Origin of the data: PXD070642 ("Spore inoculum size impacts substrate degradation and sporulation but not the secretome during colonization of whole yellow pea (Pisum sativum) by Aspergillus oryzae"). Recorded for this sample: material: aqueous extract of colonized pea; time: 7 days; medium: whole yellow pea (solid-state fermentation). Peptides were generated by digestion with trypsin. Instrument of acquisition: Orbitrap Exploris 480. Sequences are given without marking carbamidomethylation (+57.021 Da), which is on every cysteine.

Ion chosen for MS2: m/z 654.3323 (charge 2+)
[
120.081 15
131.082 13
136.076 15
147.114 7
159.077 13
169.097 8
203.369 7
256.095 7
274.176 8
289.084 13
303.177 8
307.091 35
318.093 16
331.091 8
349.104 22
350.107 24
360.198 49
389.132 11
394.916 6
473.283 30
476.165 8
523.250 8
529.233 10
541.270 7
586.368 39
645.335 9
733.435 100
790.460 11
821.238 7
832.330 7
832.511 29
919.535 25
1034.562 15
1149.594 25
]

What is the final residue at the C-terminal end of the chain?
R, arginine.

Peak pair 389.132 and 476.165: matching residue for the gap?
gap=87.033; residue=serine (S); residue mass=87.032

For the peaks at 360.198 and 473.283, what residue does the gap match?
Taking the difference yields 113.085, in agreement with leucine or isoleucine (L/I), residue mass 113.084.

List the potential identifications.
1) ASDDSVFLLGAGR (secure, 99%)

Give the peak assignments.
303.177 = y3+ | 360.198 = y4+ | 473.283 = y5+ | 586.368 = y6+ | 733.435 = y7+ | 832.511 = y8+ | 919.535 = y9+ | 1034.562 = y10+ | 1149.594 = y11+ | 159.077 = b2+ | 389.132 = b4+ | 476.165 = b5+ | 256.095 = b3-H2O+ | 131.082 = a2+ | 645.335 = precursor-H2O++ | 318.093 = int. SDD | 120.081 = imm(F)

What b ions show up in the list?
b2, b4 and b5.

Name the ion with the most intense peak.
The peak at m/z 733.435 is the ion y7+, which here means the last 7 residues (FLLGAGR), charge 1+.